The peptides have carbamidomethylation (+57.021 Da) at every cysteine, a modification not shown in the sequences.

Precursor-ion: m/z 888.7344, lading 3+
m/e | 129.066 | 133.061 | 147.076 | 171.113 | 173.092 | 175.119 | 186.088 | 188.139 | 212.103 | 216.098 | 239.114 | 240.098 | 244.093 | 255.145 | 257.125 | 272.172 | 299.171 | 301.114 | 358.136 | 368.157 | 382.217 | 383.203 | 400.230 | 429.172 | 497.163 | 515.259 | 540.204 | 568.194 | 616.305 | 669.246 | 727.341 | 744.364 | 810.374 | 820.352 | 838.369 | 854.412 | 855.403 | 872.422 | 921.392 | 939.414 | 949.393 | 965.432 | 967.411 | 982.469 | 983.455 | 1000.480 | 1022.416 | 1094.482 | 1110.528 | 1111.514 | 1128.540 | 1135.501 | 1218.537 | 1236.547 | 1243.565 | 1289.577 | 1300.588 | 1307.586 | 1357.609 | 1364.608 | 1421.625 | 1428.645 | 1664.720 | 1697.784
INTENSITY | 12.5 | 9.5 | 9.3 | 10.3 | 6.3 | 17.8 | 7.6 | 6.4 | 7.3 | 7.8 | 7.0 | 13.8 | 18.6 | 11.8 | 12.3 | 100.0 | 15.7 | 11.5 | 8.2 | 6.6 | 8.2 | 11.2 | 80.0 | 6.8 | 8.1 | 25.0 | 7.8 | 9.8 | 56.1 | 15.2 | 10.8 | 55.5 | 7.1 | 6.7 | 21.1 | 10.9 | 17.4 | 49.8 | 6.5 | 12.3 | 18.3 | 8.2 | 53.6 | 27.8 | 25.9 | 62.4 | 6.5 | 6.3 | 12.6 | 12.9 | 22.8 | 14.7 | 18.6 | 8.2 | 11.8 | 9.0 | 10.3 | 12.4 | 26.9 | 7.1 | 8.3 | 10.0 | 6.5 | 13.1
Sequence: LGQTADDHEPATAGGN[+0.9840]QQQQTDQPR
Certainty: 99%
Competing matches: none
Chemical formula: C106H166N36O45
Calculated monoisotopic mass: 2663.1808 Da
Mass error: +0.2 ppm
Explained intensity: 89%
Measured neutral mass: 2663.181 Da
Fragment ions:
175.119,y1
272.172,y2
400.230,y3
515.259,y4
616.305,y5
744.364,y6
872.422,y7
1000.480,y8
1128.540,y9
1243.565,y10
1300.588,y11
1357.609,y12
1428.645,y13
1697.784,y16
171.113,b2
299.171,b3
838.369,b8
967.411,b9
1135.501,b11
1236.547,b12
1307.586,b13
1364.608,b14
1421.625,b15
1664.720,b17
255.145,y2-NH3
382.217,y3-H2O
383.203,y3-NH3
727.341,y6-NH3
854.412,y7-H2O
855.403,y7-NH3
982.469,y8-H2O
983.455,y8-NH3
1110.528,y9-H2O
1111.514,y9-NH3
820.352,b8-H2O
949.393,b9-H2O
1218.537,b12-H2O
1289.577,b13-H2O
810.374,a8
939.414,a9
129.066,internal AG
173.092,internal TA
186.088,internal GQ
216.098,internal N[+0.9840]Q-CO
244.093,internal N[+0.9840]Q
257.125,internal QQ
301.114,internal GN[+0.9840]Q
358.136,internal GGN[+0.9840]Q
429.172,internal GN[+0.9840]QQ
497.163,internal DDHE

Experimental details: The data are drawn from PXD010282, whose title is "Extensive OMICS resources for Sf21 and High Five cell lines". Species listed for the study: Spodoptera frugiperda and Trichoplusia ni. The digestion used trypsin. Peaks come from MaxQuant's processed lists, in which most multiply charged fragments are given as 1+.